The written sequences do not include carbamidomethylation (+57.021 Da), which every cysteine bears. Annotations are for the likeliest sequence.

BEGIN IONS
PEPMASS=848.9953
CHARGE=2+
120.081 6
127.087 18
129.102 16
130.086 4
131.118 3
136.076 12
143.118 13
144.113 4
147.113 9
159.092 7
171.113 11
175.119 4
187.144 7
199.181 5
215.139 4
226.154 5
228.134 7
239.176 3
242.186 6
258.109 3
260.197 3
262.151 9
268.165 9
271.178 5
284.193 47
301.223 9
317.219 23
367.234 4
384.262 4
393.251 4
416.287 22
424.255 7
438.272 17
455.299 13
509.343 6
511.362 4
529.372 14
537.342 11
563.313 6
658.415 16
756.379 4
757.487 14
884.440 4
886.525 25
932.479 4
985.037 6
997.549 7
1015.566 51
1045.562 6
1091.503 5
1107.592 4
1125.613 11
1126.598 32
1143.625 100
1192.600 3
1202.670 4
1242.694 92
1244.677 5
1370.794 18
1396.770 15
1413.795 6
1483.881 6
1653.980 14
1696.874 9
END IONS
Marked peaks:
147.11  y1 +K
260.20  y2 +I
317.22  y3 +G
416.29  y4 +V
529.37  y5 +I
658.42  y6 +E
757.49  y7 +V
886.53  y8 +E
1015.57  y9 +E
1143.63  y10 +Q
1242.69  y11 +V
1413.80  y12 +K(carb)
171.11  b2 +GI
284.19  b3 +I
455.30  b4 +K(carb)
129.10  y1-H2O
130.09  y1-NH3
242.19  y2-H2O
997.55  y9-H2O
1125.61  y10-H2O
1126.60  y10-NH3
563.31  y10-H2O^2+
1396.77  y12-NH3
438.27  b4-NH3
537.34  b5-NH3
143.12  a2
228.13  VQ internal
258.11  QE internal
271.18  K(carb)V internal
384.26  IK(carb)V internal
Likeliest peptide: GIIK(carb)VQEEVEIVGIK
Match probability: 90%
Modifications: carbamylation on K4
Chemical formula: C76H133N19O24
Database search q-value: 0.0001
Source protein: Elongation factor Tu (tufA, P09591)
Taxon: Pseudomonas aeruginosa
Neutral mass: 1695.976 Da

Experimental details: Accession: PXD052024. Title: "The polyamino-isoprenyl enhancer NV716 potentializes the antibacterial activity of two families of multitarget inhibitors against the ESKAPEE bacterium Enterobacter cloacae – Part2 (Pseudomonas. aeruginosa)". The material is from Pseudomonas aeruginosa BWHPSA046. Conditions of this sample: strain: PAO1; material: total cell lysate; extract: streptavidin enrichment of desthiobiotin-clicked proteins. For digestion, trypsin was used. MS used: Q Exactive Plus. Charge deconvolution was applied to those fragments whose charge was readable.